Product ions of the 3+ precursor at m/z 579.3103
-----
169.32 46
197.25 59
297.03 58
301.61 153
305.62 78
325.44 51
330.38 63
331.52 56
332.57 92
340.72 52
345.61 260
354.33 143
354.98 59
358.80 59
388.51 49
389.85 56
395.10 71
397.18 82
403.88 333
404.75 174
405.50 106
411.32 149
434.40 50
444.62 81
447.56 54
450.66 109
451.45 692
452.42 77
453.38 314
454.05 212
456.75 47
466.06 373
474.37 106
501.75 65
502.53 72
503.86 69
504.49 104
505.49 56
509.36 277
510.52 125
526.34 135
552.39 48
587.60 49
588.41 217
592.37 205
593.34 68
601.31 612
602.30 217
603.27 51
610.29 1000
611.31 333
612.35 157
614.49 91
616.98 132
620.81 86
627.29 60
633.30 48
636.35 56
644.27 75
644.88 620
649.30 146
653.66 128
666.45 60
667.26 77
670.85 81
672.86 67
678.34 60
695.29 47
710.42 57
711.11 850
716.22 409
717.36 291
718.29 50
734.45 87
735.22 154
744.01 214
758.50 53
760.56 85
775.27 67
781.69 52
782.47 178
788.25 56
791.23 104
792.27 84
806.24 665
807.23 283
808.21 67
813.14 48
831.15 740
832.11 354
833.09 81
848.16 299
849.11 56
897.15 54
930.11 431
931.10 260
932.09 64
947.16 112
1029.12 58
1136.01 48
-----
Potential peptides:
- [iTRAQ8plex]-GFTPVVDDPVTER | 99%
Formula: C70[13C]7H122N19[15N]O25
Calculated monoisotopic mass: 1734.9095 Da
Share of listed intensity explained: 41%
Cleavages seen: 7 of 12
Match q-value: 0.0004
Annotated peaks: b3 610.29 | y7 831.15 | b5 806.24 | y5 601.31 | y8 930.11 | y6 716.22 | y8(2+) 466.06 | y7+i 832.11 | b3+i 611.31 | b6(2+) 453.38 | b5+i 807.23 | b2 509.36 | y8+i 931.10 | y5+i 602.30 | b9(2+) 616.98 | b2+i 510.52 | y11(2+) 614.49 | y6(2+) 358.80

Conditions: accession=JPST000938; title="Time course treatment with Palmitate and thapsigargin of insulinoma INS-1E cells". In terms of species, the sample is from Rattus rattus. Sample conditions: material: INS-1E insulinoma cells; strain: INS-1E. Protease for the digest: trypsin. Acquisition details: instrument LTQ Orbitrap Velos, fragmentation CID. Fragment m/z values are accurate only to about 0.5.